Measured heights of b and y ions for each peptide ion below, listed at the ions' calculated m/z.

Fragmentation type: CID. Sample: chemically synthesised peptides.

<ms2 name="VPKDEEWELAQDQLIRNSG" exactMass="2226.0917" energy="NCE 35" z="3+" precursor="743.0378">
<mass>217.1113 277.1143 285.1501 325.2234 330.1954 394.2247 433.2154 440.2504 442.7111 451.7382 507.2324 546.2994 551.2860 563.7744 569.2930 599.2930 607.8280 659.3835 663.3223 672.3493 698.3356 720.8357 765.3890 784.8650 787.4421 841.4070 884.4149 894.4316 897.9491 902.4690 975.9996 1013.4575 1030.5276 1033.0211 1064.5189 1076.5371 1101.5647 1126.5415 1197.5786 1214.6488 1325.6372 1343.6914 1440.6642 1681.8068 1794.8909</mass>
<intensity>1 4 1 1 2 1 50 2 2 1 8 26 5 6 6 28 8 13 20 9 7 15 3 21 7 43 15 2 100 12 92 12 10 32 1 1 4 8 9 2 2 1 1 1 1</intensity>
<ion>"y_4++" "y_3" "b_5++" "b_3" "y_6++" "y_7++" "y_4" "b_4" "b_7++" "y_8++" "b_8++" "y_5" "y_10++" "b_9++" "b_5" "b_10++" "y_11++" "y_6" "b_11++" "y_12++" "b_6" "b_12++" "y_13++" "b_13++" "y_7" "b_14++" "b_7" "y_15++" "b_15++" "y_8" "b_16++" "b_8" "y_9" "b_17++" "y_18++" "b_18++" "y_10" "b_9" "b_10" "y_11" "b_11" "y_12" "b_12" "b_14" "b_15"</ion>
</ms2>

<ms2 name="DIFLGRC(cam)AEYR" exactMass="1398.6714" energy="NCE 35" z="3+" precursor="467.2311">
<mass>175.1190 229.1183 234.1161 338.1823 351.7003 376.1867 427.7005 431.7156 456.2112 467.2249 467.2342 489.2708 512.7533 531.7555 538.2620 586.2875 613.2872 642.8295 698.2927 702.3933 862.4240 1024.4993</mass>
<intensity>1 16 1 2 2 8 1 2 19 1 1 6 25 1 1 100 1 1 1 1 1 1</intensity>
<ion>"y_1" "b_2" "y_3++" "y_2" "b_6++" "b_3" "y_6++" "b_7++" "y_7++" "y_3" "b_8++" "b_4" "y_8++" "b_9++" "y_4" "y_9++" "b_10++" "y_10++" "y_5" "b_6" "b_7" "y_8"</ion>
</ms2>

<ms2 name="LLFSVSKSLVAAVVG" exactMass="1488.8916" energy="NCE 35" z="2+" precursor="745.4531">
<mass>227.1754 274.1761 345.2133 374.2438 416.2504 422.2686 431.7553 461.2758 488.2973 515.3188 560.3442 573.3501 608.8687 628.4028 632.3690 647.3763 658.4028 707.9371 775.4713 843.5298 862.5033 930.5618 975.5873 1029.6302 1074.6558 1116.6624 1145.6929 1216.7300 1263.7307 1315.7983 1376.8148</mass>
<intensity>1 1 1 1 2 1 1 1 1 2 1 4 39 1 1 1 100 87 1 1 1 1 3 1 8 1 4 8 1 2 1</intensity>
<ion>"b_2" "y_3" "y_4" "b_3" "y_5" "y_9++" "b_8++" "b_4" "b_9++" "y_6" "b_5" "b_11++" "b_12++" "y_7" "y_13++" "b_6" "b_13++" "b_14++" "b_7" "y_9" "b_8" "y_10" "b_9" "y_11" "b_10" "y_12" "b_11" "b_12" "y_13" "b_13" "y_14"</ion>
</ms2>

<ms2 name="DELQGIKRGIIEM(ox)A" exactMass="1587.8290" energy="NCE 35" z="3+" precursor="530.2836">
<mass>237.0903 245.0768 358.1609 366.1329 392.7136 403.2155 467.2629 470.7642 479.2170 486.2195 523.8050 543.2409 552.3157 555.8170 592.3011 612.3589 616.3450 649.3225 656.3250 672.8870 676.8802 737.4083 750.3979 784.4199 805.4236 933.5186 940.5211 1110.6266</mass>
<intensity>5 19 7 2 1 1 2 6 9 25 2 2 14 5 1 11 23 1 3 86 26 1 100 1 1 1 1 1</intensity>
<ion>"y_2" "b_2" "b_3" "y_3" "b_7++" "y_7++" "y_8++" "b_8++" "y_4" "b_4" "y_9++" "b_5" "y_10++" "b_10++" "y_5" "b_11++" "y_11++" "y_6" "b_6" "y_12++" "b_12++" "y_13++" "b_13++" "b_7" "y_7" "y_8" "b_8" "b_10"</ion>
</ms2>